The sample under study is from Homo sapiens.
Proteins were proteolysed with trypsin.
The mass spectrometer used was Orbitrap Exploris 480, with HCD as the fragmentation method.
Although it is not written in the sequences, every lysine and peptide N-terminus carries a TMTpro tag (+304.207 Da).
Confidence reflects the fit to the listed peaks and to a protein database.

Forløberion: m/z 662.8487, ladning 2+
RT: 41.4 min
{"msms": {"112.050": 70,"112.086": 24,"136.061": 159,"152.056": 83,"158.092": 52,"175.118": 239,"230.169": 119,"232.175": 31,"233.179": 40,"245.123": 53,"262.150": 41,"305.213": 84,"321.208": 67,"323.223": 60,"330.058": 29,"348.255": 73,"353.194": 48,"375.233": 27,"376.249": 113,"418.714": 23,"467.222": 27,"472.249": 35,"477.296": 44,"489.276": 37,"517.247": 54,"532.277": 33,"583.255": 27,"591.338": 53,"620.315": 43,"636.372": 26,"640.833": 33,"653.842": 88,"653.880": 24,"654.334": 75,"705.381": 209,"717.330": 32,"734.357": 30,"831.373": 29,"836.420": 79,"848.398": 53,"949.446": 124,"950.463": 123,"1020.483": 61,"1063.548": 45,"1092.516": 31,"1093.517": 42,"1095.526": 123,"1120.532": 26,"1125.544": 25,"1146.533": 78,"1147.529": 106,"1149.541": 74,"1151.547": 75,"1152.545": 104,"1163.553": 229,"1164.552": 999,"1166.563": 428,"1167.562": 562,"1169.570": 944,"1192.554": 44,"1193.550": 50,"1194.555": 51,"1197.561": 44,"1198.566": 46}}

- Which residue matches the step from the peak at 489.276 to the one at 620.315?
  Gap of 131.039 observed, consistent with residue mass 131.040 for methionine (M).

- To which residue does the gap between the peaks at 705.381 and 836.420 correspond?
  The spacing comes out at 131.039. That corresponds to methionine (M), residue mass 131.040.

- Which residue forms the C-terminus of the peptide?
  R, that is, arginine.

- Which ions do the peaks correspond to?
  175.12 → y1
262.15 → y2
375.23 → y3
489.28 → y4
620.32 → y5
734.36 → y6
848.40 → y7
949.45 → y8
376.25 → b1
477.30 → b2
591.34 → b3
705.38 → b4
836.42 → b5
950.46 → b6
1063.55 → b7
158.09 → y1-NH3
245.12 → y2-NH3
472.25 → y4-NH3
717.33 → y6-NH3
831.37 → y7-NH3
348.26 → a1
653.84 → prec-H2O++
654.33 → prec-NH3++
112.09 → Imm-R-NH3
305.21 → intact tag

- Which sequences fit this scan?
  * ATNNMNLSR (secure)

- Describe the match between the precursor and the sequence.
  The calculated value is m/z 662.8518, and the resulting error is -4.6 ppm.

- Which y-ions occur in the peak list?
  y1, y2, y3, y4, y5, y6, y7 and y8.

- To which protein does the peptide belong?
  E3 ubiquitin-protein ligase HECTD1 (HECTD1, Q9ULT8), residues 1560 to 1568.

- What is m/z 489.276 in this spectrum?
  m/z 489.276 is identified as y4, representing the last 4 residues (NLSR), charge 1+.